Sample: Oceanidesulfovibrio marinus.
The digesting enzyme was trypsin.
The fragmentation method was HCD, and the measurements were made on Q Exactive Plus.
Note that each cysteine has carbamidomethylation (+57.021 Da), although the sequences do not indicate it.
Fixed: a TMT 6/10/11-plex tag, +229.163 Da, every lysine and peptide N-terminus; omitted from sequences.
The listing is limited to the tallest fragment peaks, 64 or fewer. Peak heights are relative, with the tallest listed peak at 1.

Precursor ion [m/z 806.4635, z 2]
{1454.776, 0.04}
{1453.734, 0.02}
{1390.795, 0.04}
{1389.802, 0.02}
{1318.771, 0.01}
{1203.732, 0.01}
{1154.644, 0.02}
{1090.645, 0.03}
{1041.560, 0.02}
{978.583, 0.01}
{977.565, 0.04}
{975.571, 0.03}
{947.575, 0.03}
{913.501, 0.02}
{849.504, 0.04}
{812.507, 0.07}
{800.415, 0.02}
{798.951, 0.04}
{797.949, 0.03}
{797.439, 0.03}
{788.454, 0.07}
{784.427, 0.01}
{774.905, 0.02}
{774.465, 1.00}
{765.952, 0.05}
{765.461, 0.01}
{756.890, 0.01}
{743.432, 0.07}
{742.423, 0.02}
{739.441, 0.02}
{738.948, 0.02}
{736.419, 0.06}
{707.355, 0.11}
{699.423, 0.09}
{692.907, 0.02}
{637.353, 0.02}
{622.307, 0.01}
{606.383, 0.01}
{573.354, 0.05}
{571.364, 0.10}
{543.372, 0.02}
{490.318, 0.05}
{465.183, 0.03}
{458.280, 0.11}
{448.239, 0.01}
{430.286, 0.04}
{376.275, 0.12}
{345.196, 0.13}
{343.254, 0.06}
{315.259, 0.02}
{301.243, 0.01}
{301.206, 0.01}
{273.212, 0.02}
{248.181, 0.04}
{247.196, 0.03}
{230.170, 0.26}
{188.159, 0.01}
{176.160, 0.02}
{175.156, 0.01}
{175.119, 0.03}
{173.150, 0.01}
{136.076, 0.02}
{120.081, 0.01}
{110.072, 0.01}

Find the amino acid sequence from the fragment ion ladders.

Since the precursor at m/z 806.4635 has charge 2+, its neutral mass is 1610.912 Da.

From the C-terminus, the y series, with water plus one proton (19.018) as its origin:
y1 376.275: +357.257 = K(+229.16)
y2 490.318: +114.043 = N
y3 637.353: +147.035 = M(+15.99)
y4 800.415: +163.062 = Y
y5 913.501: +113.086 = L/I
y6 1041.560: +128.059 = Q
y7 1154.644: +113.084 = L/I
The gap from the last y ion to the whole peptide (MH+) is 457.28, which corresponds to a gap (could be D + L/I, or E + V, or M + P, after taking off the terminal +229.16, in either order)

b ladder, starting at 1.007 for a proton, read from the N-terminus:
b1 345.196: +344.189 = D with the terminal +229.16
b2 458.280: +113.084 = L/I
b3 571.364: +113.084 = L/I
b4 699.423: +128.059 = Q
b5 812.507: +113.084 = L/I
b6 975.571: +163.064 = Y
From the last b ion up to MH+ less water: 618.34 = a stretch that the mass alone does not identify

The match is the peptide DIIQLYM[+15.9949]NK. Its calculated mass is 1610.911 Da. Caveat: nothing in these steps tells L from I.

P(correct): 99%
Marked peaks:
m/z 376.275: y(1)
m/z 490.318: y(2)
m/z 637.353: y(3)
m/z 800.415: y(4)
m/z 913.501: y(5)
m/z 1041.560: y(6)
m/z 1154.644: y(7)
m/z 345.196: b(1)
m/z 458.280: b(2)
m/z 571.364: b(3)
m/z 699.423: b(4)
m/z 812.507: b(5)
m/z 975.571: b(6)
m/z 573.354: y(3)-CH4SO
m/z 736.419: y(4)-CH4SO
m/z 849.504: y(5)-CH4SO
m/z 977.565: y(6)-CH4SO
m/z 1090.645: y(7)-CH4SO
m/z 1203.732: y(8)-CH4SO
m/z 430.286: a(2)
m/z 543.372: a(3)
m/z 947.575: a(6)
m/z 774.465: parent-CH4SO++
m/z 797.949: parent-NH3++
m/z 136.076: Imm-Y
m/z 230.170: tag ion